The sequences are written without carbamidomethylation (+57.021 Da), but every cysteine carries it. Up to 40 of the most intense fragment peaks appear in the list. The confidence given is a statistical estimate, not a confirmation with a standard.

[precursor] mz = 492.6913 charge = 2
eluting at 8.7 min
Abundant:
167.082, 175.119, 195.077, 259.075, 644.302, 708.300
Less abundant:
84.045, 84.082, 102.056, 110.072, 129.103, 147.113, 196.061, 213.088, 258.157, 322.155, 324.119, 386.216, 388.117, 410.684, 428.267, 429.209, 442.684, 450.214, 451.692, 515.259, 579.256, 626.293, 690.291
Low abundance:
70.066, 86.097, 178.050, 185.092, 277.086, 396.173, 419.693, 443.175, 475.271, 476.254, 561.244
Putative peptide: EM[+15.9949]EEQM[+15.9949]R (confidence 99%)
Modified residues: oxidation on M2 and oxidation on M6 | Elemental formula: C36H61N11O17S2 | Monoisotopic mass: 983.3688 Da | Cleavages seen: 5 of 6 | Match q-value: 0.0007 | Protein: Splicing factor, proline- and glutamine-rich (SFPQ, P23246) | Neutral mass: 983.368 Da | Order not shown by the fragments: E1-M2
Fragment ions: 175.119 is y_1, 322.155 is y_2, 450.214 is y_3, 579.256 is y_4, 708.300 is y_5, 277.086 is b_2, 258.157 is y_2-CH4SO, 386.216 is y_3-CH4SO, 515.259 is y_4-CH4SO, 561.244 is y_4-H2O, 644.302 is y_5-CH4SO, 690.291 is y_5-H2O, 213.088 is b_2-CH4SO, 259.075 is b_2-H2O, 388.117 is b_3-H2O, 102.056 is a_1, 84.045 is immonium E-H2O

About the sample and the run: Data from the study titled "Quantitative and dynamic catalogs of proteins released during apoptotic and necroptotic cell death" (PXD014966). The biological material was derived from Homo sapiens. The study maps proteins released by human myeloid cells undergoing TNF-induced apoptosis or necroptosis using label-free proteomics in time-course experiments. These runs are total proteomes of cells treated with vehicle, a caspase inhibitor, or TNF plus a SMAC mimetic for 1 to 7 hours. The sample: time: 1 h; method: label-free. Proteins were proteolysed with trypsin. For these spectra the fragmentation method was HCD.